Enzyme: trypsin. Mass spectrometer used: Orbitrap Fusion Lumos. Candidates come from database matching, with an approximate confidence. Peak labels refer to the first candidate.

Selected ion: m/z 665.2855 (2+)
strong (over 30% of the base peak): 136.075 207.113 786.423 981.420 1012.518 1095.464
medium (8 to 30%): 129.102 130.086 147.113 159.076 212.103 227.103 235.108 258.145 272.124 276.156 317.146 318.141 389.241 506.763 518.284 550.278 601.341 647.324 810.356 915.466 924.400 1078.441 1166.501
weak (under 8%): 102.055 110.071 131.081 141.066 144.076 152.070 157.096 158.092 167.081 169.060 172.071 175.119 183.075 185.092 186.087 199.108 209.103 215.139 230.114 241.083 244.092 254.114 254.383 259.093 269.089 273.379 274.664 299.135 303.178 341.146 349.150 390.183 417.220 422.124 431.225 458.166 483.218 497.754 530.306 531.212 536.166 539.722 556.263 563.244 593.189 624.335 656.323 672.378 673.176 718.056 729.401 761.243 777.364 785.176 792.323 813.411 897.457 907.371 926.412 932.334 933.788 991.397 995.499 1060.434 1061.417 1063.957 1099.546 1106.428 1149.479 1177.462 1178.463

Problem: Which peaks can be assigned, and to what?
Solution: 147.113 y1 +K, 276.156 y2 +E, 389.241 y3 +L, 518.284 y4 +E, 647.324 y5 +E, 810.356 y6 +M[+31.9898], 924.400 y7 +N, 981.420 y8 +G, 1095.464 y9 +N, 1166.501 y10 +A, 235.108 b2 +YA, 349.150 b3 +N, 129.102 y1-H2O, 130.086 y1-NH3, 258.145 y2-H2O, 907.371 y7-NH3, 1078.441 y9-NH3, 539.722 y9-NH3(2+), 1149.479 y10-NH3, 207.113 a2, 144.076 internal NG-CO, 158.092 internal AN-CO, 172.071 internal NG, 186.087 internal AN, 241.083 internal EE-H2O, 259.093 internal EE, 422.124 internal M[+31.9898]EE, 536.166 internal NM[+31.9898]EE, 102.055 imm. E, 136.075 imm. Y

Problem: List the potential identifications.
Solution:
1) YANGNM[+31.9898]EELEK | highly likely